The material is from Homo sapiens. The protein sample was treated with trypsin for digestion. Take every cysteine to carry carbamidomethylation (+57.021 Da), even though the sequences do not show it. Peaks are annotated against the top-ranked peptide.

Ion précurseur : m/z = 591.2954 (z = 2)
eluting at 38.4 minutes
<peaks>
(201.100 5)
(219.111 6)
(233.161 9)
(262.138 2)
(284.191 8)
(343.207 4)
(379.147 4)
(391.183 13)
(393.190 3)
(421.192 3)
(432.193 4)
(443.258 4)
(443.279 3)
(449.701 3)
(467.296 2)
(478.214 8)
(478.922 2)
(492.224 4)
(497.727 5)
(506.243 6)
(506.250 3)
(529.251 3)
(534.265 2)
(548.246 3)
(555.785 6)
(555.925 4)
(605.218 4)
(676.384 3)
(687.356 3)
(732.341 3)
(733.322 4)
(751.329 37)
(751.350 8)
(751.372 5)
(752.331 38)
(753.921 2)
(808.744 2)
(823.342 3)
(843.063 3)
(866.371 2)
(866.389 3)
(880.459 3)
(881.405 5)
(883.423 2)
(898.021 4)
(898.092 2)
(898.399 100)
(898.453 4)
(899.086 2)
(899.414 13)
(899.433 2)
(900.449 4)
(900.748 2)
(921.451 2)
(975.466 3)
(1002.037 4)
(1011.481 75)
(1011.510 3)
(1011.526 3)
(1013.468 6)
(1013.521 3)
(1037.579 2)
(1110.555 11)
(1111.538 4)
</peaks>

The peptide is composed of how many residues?
Residues: 10.

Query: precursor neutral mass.
Subtract 1.00728 from the m/z and multiply the result by 2: 1180.576 Da.

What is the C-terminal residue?
Residue: lysine (K).

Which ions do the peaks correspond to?
ion	m/z
y2	262.138
y3	391.183
internal-LFC	421.192
y7(2+)	449.701
y4	478.214
y8-17(2+)	497.727
y8(2+)	506.243
y9(2+)	555.785
y6-18	733.322
y6	751.329
y7	898.399
y8	1011.481
y9	1110.555

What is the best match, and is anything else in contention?
AVLFCLSEDK
Reliability: near certain
Also possible: none

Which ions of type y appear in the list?
y2, y3, y4, y6, y7, y8 and y9.